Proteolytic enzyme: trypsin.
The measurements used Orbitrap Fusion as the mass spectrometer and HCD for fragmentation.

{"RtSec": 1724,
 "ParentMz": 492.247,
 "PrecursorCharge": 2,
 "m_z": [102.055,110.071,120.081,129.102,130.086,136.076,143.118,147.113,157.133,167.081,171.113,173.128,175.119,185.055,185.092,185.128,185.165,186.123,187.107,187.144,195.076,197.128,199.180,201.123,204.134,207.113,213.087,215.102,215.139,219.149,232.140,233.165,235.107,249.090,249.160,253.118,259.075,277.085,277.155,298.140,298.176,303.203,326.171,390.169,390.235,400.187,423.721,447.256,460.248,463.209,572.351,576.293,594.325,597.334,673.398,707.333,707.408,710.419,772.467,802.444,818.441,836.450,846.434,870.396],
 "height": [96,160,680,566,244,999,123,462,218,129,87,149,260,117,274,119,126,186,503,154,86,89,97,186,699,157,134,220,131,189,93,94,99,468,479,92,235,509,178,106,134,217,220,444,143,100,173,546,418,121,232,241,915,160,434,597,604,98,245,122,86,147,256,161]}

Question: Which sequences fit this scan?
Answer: M(ox)ELFGSVGK
Confidence: almost certain

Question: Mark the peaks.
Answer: 147.11 y1 | 204.13 y2 | 303.20 y3 | 390.24 y4 | 447.26 y5 | 594.33 y6 | 707.41 y7 | 836.45 y8 | 277.09 b2 | 390.17 b3 | 129.10 y1-H2O | 130.09 y1-NH3 | 186.12 y2-H2O | 187.11 y2-NH3 | 818.44 y8-H2O | 213.09 b2-CH4SO | 259.08 b2-H2O | 326.17 b3-CH4SO | 249.09 a2 | 460.25 precursor-CH4SO 2+ | 102.06 immonium E | 120.08 immonium F

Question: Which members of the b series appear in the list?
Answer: b2 and b3.

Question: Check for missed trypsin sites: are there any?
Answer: Zero missed sites.